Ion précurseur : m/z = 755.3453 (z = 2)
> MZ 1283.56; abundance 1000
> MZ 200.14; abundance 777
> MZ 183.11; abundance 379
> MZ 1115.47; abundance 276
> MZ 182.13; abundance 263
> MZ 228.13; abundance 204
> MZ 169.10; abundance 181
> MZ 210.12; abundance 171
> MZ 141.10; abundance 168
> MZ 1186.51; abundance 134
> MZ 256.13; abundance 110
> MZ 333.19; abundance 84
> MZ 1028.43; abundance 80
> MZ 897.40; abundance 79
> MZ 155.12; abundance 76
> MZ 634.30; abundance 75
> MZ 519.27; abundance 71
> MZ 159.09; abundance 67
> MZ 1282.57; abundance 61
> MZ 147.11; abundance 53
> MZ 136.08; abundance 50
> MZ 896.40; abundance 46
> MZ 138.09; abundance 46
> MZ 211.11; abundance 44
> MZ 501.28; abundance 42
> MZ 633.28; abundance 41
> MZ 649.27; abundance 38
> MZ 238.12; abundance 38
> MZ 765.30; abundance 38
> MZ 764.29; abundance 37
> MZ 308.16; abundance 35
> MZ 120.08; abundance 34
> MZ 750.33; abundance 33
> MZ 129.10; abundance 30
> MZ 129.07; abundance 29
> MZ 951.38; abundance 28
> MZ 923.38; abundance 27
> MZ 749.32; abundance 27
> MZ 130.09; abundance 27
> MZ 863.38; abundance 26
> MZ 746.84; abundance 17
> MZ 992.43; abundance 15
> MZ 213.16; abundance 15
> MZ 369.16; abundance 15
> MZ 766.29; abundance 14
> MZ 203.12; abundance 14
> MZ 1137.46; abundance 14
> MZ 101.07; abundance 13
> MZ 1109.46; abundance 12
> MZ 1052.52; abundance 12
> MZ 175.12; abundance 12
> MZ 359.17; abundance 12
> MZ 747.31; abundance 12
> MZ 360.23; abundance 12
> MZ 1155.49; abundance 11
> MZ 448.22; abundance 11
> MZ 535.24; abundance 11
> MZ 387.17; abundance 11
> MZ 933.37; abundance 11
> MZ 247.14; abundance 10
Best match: QVPASMFDDWWK, 0.99
Calculated monoisotopic mass: 1508.6758 Da
Precursor mass error: +0.1 ppm
Explained intensity: 39%
Bond coverage: 7 of 11
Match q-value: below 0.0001
From protein: NH(3)-dependent NAD(+) synthetase (nadE, P08164)
Position in protein: 261-272
Taxon: Bacillus subtilis
Observed mass: 1508.676 Da
Order taken from the database: Q1-V2, P3-M6
Fragment ions: 147.11 is y1, 333.19 is y2, 519.27 is y3, 634.30 is y4, 749.32 is y5, 896.40 is y6, 1282.57 is y10, 228.13 is b2, 129.10 is y1-H2O, 130.09 is y1-NH3, 633.28 is y10-NH3(2+), 210.12 is b2-H2O, 211.11 is b2-NH3, 308.16 is b3-NH3, 101.07 is a1, 200.14 is a2, 746.84 is prec-NH3(2+), 238.12 is int. PAS-H2O, 256.13 is int. PAS, 387.17 is int. PASM, 649.27 is int. PASMFD, 120.08 is immonium F, 159.09 is immonium W

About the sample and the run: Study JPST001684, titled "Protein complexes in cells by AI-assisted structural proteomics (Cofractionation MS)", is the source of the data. The biological source of the sample is Bacillus subtilis subsp. subtilis str. 168. Conditions of this sample: strain: 168. The peptides come from proteins digested with trypsin. Acquisition instrument: Q Exactive.